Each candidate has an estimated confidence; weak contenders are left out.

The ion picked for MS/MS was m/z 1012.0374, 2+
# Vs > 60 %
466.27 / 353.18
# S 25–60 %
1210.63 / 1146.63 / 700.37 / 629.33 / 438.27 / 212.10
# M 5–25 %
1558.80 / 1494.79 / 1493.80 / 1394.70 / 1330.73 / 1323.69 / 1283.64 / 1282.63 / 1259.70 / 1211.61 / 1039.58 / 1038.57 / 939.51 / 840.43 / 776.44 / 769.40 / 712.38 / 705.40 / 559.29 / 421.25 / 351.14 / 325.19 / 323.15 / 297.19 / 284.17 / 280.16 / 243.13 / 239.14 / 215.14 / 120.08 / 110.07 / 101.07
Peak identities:
284.17,y2 +HK
712.38,y6
769.40,y7 +G
840.43,y8 +A
939.51,y9 +V
1038.57,y10 +V
1210.63,y12 +GD
1323.69,y13 +I
239.14,b2 +(fo)-IP
353.18,b3 +N
466.27,b4 +I
629.33,b5 +Y
700.37,b6 +A
705.40,y7-CH4SO
776.44,y8-CH4SO
1146.63,y12-CH4SO
1259.70,y13-CH4SO
325.19,a3
438.27,a4
212.10,int(PN)
559.29,int(PNIYA)
110.07,imm(H)
Best hit: (fo)-IPNIYAIGDVVAGPM(ox)LAHK
Reliability: 0.90
Modified residues: formylation on the N-terminus and oxidation on M15 | Formula: C92H147N23O26S | Error: -0.3 ppm | Backbone bonds with an ion: 12 of 18 | Source protein: Dihydrolipoyl dehydrogenase, mitochondrial (DLD, P09622) | Location: 347-365 | Taxon: Homo sapiens | Order taken from the database: I1-P2, G8-D9, P14-A17, H18-K19

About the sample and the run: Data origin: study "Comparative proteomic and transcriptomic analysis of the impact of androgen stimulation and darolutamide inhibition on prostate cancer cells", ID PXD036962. Sample source (organism): Homo sapiens. VCaP cells lysed in 5% SDS, trypsin digestion (S-trap), high-pH reverse phase fractionation into 6 fractions, 2 h nanoLC-MS/MS on Q Exactive Plus, label-free quantification with MaxQuant. Sample conditions: strain: VCaP; material: prostate cancer cell line. The proteins had been digested by trypsin. Fragment spectra were generated by HCD and measured on Q Exactive Plus.